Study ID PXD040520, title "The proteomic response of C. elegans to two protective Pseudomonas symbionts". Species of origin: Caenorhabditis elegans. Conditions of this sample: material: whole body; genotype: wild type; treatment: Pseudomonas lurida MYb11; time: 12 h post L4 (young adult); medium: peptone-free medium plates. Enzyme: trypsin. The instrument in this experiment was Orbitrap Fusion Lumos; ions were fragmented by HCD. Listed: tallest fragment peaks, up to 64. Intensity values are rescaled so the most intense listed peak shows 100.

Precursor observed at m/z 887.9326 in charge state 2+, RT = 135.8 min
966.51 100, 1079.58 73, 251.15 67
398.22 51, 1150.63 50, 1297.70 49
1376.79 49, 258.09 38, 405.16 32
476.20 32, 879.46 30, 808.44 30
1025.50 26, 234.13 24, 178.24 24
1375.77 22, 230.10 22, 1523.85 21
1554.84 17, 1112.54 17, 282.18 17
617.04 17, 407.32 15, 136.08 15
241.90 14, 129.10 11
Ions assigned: 966.51 (y9), 1079.58 (y10), 1150.63 (y11), 1297.70 (y12), 258.09 (internal-PC[Carbamidomethyl]), 405.16 (internal-PC[Carbamidomethyl]F), 476.20 (internal-PC[Carbamidomethyl]FA), 879.46 (y8), 808.44 (y7), 230.10 (internal-PC[Carbamidomethyl]-CO), 136.08 (immonium Y)
Best match: GYPC[Carbamidomethyl]FALSATAAYLNR (0.90)
PTMs: carbamidomethylation on C4; Chemical formula: C80H119N21O23S; Monoisotopic mass: 1773.8508 Da; Backbone bonds with an ion: 6 of 15; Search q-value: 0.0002; Source protein: Carboxypeptidase (CELE_Y16B4A.2, K8ESM2); Position in protein: 322-337; Taxon: Caenorhabditis elegans; Precursor neutral mass: 1773.851 Da